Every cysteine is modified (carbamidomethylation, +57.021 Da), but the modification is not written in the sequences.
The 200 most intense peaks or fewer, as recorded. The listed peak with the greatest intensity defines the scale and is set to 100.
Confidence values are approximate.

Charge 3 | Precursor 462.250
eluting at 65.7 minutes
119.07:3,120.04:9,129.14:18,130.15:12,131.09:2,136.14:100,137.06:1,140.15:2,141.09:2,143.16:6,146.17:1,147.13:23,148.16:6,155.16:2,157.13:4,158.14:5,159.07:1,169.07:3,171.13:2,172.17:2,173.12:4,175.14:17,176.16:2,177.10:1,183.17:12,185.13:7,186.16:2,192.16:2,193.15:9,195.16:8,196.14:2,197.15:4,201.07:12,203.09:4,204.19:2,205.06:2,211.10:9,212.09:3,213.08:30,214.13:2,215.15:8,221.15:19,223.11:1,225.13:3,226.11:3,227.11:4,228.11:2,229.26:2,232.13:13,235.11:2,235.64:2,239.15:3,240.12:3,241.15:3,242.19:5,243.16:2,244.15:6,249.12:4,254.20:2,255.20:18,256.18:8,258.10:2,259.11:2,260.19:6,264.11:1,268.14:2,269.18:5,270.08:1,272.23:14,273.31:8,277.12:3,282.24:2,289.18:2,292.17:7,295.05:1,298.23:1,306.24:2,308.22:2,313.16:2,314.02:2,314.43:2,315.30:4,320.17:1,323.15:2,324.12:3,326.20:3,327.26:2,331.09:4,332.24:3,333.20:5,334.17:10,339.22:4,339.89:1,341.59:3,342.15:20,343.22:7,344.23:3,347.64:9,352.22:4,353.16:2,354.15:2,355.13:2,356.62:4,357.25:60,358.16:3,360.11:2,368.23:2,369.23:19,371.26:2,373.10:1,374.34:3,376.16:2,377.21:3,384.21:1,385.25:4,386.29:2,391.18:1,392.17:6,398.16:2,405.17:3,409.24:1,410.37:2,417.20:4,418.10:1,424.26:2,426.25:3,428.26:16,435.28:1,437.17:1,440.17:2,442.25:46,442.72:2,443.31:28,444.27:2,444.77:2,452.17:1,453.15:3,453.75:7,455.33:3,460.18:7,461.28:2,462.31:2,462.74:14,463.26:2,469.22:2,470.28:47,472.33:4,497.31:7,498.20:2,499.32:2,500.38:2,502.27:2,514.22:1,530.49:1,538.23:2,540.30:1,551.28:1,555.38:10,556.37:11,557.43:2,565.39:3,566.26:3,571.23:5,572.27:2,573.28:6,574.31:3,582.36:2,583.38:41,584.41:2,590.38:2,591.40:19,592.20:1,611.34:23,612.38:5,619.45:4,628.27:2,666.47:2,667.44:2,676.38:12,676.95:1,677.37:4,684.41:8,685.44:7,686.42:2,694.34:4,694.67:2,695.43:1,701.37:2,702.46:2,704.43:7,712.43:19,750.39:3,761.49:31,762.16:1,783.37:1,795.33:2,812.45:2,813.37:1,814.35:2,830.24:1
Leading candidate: SDKELQELGLPR
Est. probability: 0.99
Modified residues: none
Elemental formula: C59H101N17O21
Intensity explained: 13%
Backbone bonds with an ion: 10 of 11
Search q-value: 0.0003
Species: Prymnesium parvum
Matched peaks: 175.14 y1, 272.23 y2, 385.25 y3, 193.15 y3 2+, 442.25 y4, 555.38 y5, 203.09 b2, 331.09 b3, 460.18 b4, 573.28 b5, 701.37 b6, 255.20 y2-NH3, 556.37 b5-NH3, 461.28 b4 13C, 557.43 b5-NH3 13C, 574.31 b5 13C

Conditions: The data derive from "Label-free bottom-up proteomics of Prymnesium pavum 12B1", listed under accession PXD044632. Sample: Prymnesium parvum. Conditions of this sample: strain: 12B1; material: lyophilized cell pellet; extract: tryptic peptides (urea/SDS lysate). The digestion used trypsin. MS2 spectra: HCD, acquired on Orbitrap Fusion. Low-resolution MS/MS; allow 0.5 m/z on fragment masses.